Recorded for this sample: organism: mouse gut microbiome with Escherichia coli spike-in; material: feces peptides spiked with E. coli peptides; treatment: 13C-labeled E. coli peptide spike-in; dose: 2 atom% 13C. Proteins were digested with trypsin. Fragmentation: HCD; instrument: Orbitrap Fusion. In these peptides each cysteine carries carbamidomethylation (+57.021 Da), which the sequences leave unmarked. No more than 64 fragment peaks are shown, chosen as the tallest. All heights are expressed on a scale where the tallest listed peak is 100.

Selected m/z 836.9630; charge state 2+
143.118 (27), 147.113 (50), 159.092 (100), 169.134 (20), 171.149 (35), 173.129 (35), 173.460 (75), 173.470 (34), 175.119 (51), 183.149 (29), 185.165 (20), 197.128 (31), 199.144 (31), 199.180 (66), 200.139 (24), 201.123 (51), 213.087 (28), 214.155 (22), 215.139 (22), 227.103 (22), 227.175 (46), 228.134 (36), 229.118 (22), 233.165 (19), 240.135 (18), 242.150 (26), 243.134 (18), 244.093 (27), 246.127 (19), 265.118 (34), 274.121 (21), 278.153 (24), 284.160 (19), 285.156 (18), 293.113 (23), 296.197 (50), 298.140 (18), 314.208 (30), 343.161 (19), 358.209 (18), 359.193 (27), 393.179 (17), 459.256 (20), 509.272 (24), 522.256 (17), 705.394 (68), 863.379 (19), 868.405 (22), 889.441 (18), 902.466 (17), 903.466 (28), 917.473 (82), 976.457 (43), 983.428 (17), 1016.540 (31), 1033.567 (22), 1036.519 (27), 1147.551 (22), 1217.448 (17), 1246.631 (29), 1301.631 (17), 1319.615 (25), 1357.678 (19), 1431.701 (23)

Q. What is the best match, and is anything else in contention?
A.
* LLSITEVPDPVFSQK 0.99

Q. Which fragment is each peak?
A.
147.113  y1
199.180  a2
227.175  b2
296.197  b3-H2O
314.208  b3
509.272  y4
705.394  y6
917.473  y8
1016.540  y9
1246.631  y11

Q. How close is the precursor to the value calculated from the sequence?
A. The calculated m/z comes out at 836.9614, for an error of +1.9 ppm.

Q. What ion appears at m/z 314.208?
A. What appears at m/z 314.208 is b3, namely the first 3 residues (LLS), charge 1+.